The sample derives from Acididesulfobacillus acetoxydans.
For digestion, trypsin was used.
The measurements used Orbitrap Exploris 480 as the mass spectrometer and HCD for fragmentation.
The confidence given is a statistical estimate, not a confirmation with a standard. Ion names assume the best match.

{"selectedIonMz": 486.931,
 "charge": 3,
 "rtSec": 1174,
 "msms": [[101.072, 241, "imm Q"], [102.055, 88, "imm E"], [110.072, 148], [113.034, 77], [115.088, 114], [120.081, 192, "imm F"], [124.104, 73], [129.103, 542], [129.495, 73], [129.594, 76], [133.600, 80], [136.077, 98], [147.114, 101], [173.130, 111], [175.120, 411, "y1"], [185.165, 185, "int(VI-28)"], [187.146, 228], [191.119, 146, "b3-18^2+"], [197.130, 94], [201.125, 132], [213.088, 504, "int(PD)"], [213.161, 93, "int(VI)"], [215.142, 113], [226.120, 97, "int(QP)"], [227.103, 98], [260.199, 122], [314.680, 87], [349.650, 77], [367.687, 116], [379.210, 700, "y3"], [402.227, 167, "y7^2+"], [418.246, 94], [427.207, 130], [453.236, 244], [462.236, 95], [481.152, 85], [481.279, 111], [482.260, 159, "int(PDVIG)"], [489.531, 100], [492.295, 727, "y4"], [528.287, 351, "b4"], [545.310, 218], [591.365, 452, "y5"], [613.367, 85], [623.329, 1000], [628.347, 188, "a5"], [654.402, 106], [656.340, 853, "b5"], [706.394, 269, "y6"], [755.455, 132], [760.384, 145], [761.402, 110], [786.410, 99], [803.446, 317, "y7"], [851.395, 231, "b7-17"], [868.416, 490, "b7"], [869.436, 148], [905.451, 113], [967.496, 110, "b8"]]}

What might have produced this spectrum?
{"IREEQPDVIGFR": "high"}

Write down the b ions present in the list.
b4, b5, b7 and b8.

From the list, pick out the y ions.
y1, y3, y4, y5, y6 and y7.